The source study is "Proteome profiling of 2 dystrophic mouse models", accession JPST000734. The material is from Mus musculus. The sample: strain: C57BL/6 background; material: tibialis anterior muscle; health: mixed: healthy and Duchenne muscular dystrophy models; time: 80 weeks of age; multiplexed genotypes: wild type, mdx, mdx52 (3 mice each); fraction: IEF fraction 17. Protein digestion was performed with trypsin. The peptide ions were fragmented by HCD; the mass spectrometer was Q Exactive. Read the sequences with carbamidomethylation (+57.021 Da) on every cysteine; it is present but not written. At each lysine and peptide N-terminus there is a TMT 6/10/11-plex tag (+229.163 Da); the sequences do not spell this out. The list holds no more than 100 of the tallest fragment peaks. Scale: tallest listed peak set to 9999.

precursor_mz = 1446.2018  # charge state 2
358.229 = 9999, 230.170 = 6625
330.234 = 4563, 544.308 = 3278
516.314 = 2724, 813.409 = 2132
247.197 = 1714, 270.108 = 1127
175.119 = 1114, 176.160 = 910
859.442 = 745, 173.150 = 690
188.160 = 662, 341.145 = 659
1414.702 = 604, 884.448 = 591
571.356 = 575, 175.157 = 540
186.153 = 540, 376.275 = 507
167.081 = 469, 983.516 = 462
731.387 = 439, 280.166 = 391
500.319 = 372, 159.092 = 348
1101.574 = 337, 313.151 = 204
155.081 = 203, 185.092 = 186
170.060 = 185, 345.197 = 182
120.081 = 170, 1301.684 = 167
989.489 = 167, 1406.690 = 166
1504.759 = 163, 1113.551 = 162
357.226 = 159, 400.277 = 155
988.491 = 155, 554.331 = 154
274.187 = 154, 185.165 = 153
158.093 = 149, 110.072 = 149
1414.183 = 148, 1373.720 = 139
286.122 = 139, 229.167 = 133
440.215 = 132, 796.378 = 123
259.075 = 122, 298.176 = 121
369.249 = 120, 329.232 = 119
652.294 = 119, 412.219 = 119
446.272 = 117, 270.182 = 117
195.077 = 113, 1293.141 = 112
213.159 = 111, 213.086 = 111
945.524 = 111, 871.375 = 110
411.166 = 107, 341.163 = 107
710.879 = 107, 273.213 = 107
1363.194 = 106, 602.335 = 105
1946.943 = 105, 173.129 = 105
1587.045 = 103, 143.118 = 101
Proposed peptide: QWPGDAVEM(+15.99)EMATVLEQCPSIVR
Confidence: 50%
Other contenders: QWPGDAVEMEM(+15.99)ATVLEQCPSIVR (45%)
Source protein: Tropomodulin-4 (Tmod4, Q9JLH8); Position in protein: 292-314; Taxon: Mus musculus
Peaks accounted for, taking the likeliest candidate:
358.229  b1
230.170  whole tag
330.234  a1
544.308  b2
516.314  a2
813.409  b5
270.108  int(PGD)
175.119  y1
859.442  y7
341.145  int(PGDA)
884.448  b6
571.356  y5
167.081  int(PS-18)
983.516  b7
731.387  y6
280.166  int(PSI-18)
159.092  imm(W)
1101.574  y9
155.081  int(PG)
185.092  int(PS)
1301.684  y11
989.489  y8 M+1
988.491  y8
554.331  y5-17
274.187  y2
185.165  int(VL-28)
158.093  y1-17
440.215  int(PGDAV)
796.378  b5-17
298.176  int(PSI)
213.159  int(VL)
341.163  int(WPG)